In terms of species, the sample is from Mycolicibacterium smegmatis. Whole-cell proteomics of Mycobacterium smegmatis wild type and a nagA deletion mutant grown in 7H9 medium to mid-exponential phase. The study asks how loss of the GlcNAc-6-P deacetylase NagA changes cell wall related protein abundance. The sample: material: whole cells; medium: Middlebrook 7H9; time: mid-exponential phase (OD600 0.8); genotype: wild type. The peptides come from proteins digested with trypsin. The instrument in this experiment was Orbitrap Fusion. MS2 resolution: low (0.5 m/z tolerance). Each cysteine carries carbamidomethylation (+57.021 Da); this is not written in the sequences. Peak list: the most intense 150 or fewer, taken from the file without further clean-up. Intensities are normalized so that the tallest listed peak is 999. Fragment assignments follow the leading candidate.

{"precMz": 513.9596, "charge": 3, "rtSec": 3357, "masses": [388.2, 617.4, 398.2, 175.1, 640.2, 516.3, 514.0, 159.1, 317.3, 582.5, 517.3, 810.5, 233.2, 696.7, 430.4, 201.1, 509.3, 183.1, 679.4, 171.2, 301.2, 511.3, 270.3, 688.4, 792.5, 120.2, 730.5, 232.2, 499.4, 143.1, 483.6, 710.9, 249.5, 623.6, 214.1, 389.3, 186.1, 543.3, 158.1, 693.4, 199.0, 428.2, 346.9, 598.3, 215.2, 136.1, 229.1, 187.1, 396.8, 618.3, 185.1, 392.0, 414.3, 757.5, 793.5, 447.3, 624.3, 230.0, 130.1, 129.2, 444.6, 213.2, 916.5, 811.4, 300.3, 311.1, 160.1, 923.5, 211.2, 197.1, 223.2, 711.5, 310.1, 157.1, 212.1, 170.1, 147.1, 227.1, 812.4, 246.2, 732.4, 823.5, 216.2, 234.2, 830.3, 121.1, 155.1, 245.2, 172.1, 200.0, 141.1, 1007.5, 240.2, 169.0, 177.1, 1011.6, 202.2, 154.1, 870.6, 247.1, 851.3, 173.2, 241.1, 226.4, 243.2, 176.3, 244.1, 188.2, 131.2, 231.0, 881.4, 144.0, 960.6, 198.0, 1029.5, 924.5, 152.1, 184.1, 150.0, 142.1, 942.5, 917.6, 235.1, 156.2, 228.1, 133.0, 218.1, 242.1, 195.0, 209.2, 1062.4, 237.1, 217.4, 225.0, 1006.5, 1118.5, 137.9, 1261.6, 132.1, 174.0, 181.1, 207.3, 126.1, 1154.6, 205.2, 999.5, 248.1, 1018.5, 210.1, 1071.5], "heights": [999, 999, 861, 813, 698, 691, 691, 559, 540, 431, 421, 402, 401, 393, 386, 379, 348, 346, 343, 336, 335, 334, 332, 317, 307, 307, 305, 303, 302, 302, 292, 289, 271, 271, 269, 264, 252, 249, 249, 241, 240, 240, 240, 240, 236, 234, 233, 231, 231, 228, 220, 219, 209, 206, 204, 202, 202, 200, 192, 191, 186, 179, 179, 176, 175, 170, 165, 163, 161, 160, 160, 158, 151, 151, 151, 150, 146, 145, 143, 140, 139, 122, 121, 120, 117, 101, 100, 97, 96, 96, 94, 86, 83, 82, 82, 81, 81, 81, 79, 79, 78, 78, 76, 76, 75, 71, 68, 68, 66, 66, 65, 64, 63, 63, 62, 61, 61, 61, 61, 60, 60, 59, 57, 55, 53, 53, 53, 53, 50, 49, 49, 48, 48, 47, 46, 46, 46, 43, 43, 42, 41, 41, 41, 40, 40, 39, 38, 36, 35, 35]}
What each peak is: y1 +R at 175.1, y2 +A at 246.2, y3 +A at 317.3, y3^2+ at 159.1, y4 +A at 388.2, y5 +Q at 516.3, y6 +T at 617.4, y7 +L at 730.5, y9 +SV at 916.5, y10 +L at 1029.5, b2 +LP at 211.2, b4 +YH at 511.3, b5 +L at 624.3, b6 +S at 711.5, b7 +V at 810.5, b8 +L at 923.5, b7-H2O^2+ at 396.8, a2 at 183.1, immonium Y at 136.1, y4 isotope at 389.3, y6 isotope at 618.3, b7 isotope at 811.4, y9 isotope at 917.6, b8 isotope at 924.5
Putative IDs:
* LPYHLSVLTQAAAR	0.99
Modifications: none | Error: +0.0 ppm | Protein match: Histidinol-phosphate aminotransferase (hisC, A0QX82) | Location: 258-271 | Protein's organism: Mycolicibacterium smegmatis | Precursor neutral mass: 1538.857 Da | Residues the ladder does not order: L1-P2, Y3-H4